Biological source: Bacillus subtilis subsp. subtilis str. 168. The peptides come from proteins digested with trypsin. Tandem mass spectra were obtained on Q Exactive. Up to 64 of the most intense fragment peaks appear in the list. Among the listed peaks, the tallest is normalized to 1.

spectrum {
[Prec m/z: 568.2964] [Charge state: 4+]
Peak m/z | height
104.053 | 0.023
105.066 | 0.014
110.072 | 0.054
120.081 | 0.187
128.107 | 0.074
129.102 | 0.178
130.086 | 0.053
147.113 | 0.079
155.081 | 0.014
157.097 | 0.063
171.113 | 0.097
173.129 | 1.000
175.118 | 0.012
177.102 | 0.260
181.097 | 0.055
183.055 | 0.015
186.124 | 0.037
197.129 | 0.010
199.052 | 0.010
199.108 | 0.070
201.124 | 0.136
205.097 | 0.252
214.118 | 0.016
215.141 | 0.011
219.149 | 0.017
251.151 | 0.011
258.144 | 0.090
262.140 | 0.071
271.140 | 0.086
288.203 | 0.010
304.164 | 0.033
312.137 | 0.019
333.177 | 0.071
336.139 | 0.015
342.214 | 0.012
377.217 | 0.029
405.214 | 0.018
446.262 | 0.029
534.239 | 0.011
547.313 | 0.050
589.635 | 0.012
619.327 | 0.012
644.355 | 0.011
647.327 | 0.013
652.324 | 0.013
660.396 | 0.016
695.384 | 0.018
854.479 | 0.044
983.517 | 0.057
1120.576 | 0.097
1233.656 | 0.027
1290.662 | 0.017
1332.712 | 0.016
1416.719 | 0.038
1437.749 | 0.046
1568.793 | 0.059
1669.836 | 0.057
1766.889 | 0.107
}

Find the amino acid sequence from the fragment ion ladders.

At charge 4+, a precursor m/z of 568.2964 gives a neutral mass of 2269.156 Da.

Here is the y series, read from the C-terminus and starting from water plus a proton (19.018):
y1 147.113: +128.095 = K
y2 262.140: +115.027 = D
y3 333.177: +71.037 = A
y4 446.262: +113.085 = L/I
y5 547.313: +101.051 = T
y6 660.396: +113.083 = L/I
y8 854.479: +194.083 = a mass that would fit G + H
y9 983.517: +129.038 = E
y10 1120.576: +137.059 = H
y11 1233.656: +113.080 = L/I
y13 1437.749: +204.093 = a mass that would fit F + G
y14 1568.793: +131.044 = M
y15 1669.836: +101.043 = T
y16 1766.889: +97.053 = P
Difference between MH+ and the last y ion: 503.27 = residues not identified by this step

Take a proton (1.007) as the start and read the b series from the N-terminus:
b2 201.124: +200.117 = a mass that would fit L/I + S, or T + V
b3 258.144: +57.020 = G
b4 405.214: +147.070 = F

Across the two ladders, b 405.214 to the complement of y 1766.889: 99.07 = V

Together the steps give [200.117 Da]GFVPTM[204.093 Da]LHE[194.083 Da]LTLADK, with each open stretch written as its mass. Leu and Ile weigh the same, so both are written L.

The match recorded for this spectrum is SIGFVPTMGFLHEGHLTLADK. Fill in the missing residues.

SI weighs 200.116, for the gap of 200.117.
GF weighs 204.090, for the gap of 204.093.
GH weighs 194.080, for the gap of 194.083.
The whole peptide comes to 2269.157 Da, against 2269.156 measured.

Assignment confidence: 0.99
Peak annotations:
a2: 173.129
internal GF-CO: 177.102
internal GF: 205.097
imm F: 120.081
y1-H2O: 129.102
b2: 201.124
y16: 1766.889
y10: 1120.576
internal IG: 171.113
b3: 258.144
y1: 147.113
y2: 262.140
y3: 333.177
internal PT: 199.108
y14: 1568.793
y9: 983.517
y15: 1669.836
internal PT-H2O: 181.097
imm H: 110.072
y1-NH3: 130.086
y5: 547.313
y13: 1437.749
y8: 854.479
internal GFV: 304.164
a4: 377.217
y4: 446.262
y11: 1233.656
imm M: 104.053
b4: 405.214
y6: 660.396
internal MGF: 336.139
internal PTMGFL: 647.327
y16^3: 589.635
internal PTMGF: 534.239
internal LH: 251.151
internal LT: 215.141
internal VP: 197.129